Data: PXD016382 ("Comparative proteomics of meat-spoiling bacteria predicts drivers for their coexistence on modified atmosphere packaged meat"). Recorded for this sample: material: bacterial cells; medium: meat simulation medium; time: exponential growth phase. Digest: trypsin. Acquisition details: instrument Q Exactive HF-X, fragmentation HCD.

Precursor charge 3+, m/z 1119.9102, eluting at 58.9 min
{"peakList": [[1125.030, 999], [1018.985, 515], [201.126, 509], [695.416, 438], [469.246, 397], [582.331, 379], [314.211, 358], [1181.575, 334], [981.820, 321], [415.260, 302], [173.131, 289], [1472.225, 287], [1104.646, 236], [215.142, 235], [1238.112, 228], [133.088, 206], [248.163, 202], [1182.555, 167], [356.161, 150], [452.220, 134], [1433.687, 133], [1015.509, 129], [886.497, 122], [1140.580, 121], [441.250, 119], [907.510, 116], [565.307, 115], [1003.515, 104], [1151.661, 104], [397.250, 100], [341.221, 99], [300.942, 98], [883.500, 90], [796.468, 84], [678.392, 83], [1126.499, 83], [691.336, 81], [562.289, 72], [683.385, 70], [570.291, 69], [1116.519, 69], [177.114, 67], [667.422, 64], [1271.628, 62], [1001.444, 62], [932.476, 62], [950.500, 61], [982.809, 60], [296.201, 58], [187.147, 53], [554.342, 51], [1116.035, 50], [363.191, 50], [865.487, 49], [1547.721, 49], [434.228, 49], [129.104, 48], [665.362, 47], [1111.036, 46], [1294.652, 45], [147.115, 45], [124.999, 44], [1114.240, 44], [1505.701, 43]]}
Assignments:
147.115	y1
248.163	y2
363.191	y3
434.228	y4
562.289	y5
691.336	y6
932.476	y8
1003.515	y9
1140.580	y10
1271.628	y11
1018.985	y18++
1125.030	y20++
1181.575	y21++
1238.112	y22++
1294.652	y23++
1472.225	y27++
1015.509	y28+++
201.126	b2
314.211	b3
415.260	b4
883.500	b9
129.104	y1-H2O
1116.519	y20-NH3++
296.201	b3-H2O
397.250	b4-H2O
865.487	b9-H2O
173.131	a2
1114.240	prec-NH3+++
187.147	internal-LT-CO
215.142	internal-LT
341.221	internal-NII
356.161	internal-PGSN
469.246	internal-PGSNI
582.331	internal-PGSNII
Best candidate: TVLTPGSNIIIPDPTFGEYAMHAQIEQADTK (99%)
Chemical formula: C149H233N37O49S; Monoisotopic mass: 3356.6599 Da; Precursor mass error: +14.6 ppm; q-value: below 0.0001; Precursor neutral mass: 3356.709 Da; Stretches of unproven order: T1-V2, P5-N8, P12-D13, P14-A20, Q24-I25